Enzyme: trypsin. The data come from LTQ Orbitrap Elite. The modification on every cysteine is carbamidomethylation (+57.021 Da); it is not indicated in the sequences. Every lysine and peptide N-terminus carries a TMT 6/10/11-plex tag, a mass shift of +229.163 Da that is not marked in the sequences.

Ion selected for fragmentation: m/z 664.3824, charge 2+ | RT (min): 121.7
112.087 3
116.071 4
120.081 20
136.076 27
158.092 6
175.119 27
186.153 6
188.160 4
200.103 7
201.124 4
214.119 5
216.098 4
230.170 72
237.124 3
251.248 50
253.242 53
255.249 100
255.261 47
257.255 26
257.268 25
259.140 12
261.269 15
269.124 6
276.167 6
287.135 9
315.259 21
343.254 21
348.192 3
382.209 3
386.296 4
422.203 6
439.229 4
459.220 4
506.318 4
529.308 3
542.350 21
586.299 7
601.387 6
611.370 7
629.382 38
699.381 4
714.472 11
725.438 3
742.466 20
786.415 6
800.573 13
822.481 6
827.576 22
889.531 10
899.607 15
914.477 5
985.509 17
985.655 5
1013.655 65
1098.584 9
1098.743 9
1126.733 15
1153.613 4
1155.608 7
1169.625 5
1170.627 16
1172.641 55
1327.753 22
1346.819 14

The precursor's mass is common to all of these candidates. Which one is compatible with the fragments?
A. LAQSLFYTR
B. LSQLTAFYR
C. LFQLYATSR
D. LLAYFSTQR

A, namely LAQSLFYTR.

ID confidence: 0.99
Explained peaks: 175.119 -> y1 | 276.167 -> y2 | 439.229 -> y3 | 586.299 -> y4 | 699.381 -> y5 | 786.415 -> y6 | 914.477 -> y7 | 985.509 -> y8 | 343.254 -> b1 | 542.350 -> b3 | 629.382 -> b4 | 742.466 -> b5 | 889.531 -> b6 | 158.092 -> y1-NH3 | 259.140 -> y2-NH3 | 422.203 -> y3-NH3 | 611.370 -> b4-H2O | 725.438 -> b5-NH3 | 315.259 -> a1 | 386.296 -> a2 | 601.387 -> a4 | 714.472 -> a5 | 1327.753 -> prec | 269.124 -> internal-AQS-H2O | 287.135 -> internal-AQS | 348.192 -> internal-SLF | 112.087 -> imm(R-NH3) | 120.081 -> imm(F) | 136.076 -> imm(Y) | 230.170 -> cleaved tag